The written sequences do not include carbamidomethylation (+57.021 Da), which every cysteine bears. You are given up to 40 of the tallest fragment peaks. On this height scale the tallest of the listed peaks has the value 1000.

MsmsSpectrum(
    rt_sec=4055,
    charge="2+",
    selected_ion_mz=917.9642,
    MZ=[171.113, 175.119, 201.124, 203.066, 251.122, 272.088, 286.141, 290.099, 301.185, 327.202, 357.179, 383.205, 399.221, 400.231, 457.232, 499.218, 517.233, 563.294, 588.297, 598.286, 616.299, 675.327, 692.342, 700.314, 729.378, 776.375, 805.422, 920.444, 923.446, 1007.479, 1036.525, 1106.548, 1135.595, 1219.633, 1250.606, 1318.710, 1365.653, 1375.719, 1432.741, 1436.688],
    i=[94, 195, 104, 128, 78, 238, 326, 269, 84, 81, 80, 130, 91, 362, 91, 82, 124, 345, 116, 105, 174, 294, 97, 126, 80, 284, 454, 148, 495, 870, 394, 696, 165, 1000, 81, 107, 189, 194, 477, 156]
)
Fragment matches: 175.119 -> y1, 400.231 -> y3, 563.294 -> y4, 692.342 -> y5, 805.422 -> y6, 920.444 -> y7, 1007.479 -> y8, 1106.548 -> y9, 1219.633 -> y10, 1318.710 -> y11, 1375.719 -> y12, 1432.741 -> y13, 203.066 -> b2, 290.099 -> b3, 517.233 -> b6, 616.299 -> b7, 729.378 -> b8, 383.205 -> y3-NH3, 272.088 -> b3-H2O, 499.218 -> b6-H2O, 598.286 -> b7-H2O, 588.297 -> a7, 171.113 -> int. LG, 201.124 -> int. SL, 327.202 -> int. LGGV
ID: SDSLGGVIVSDLEYPQR
Chance of being right: 0.45
Runners-up: SDSLGGVVISDLEYPQR, 0.30
These differ by one swap of neighbours.
Precursor neutral mass: 1833.914 Da

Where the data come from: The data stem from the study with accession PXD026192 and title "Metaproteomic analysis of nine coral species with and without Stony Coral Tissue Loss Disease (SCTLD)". The sample: organism: Diploria labyrinthiformis; material: coral nubbin (tissue with skeleton). Peptides were generated by digestion with trypsin. Measurements were performed with Orbitrap Fusion Lumos as the instrument.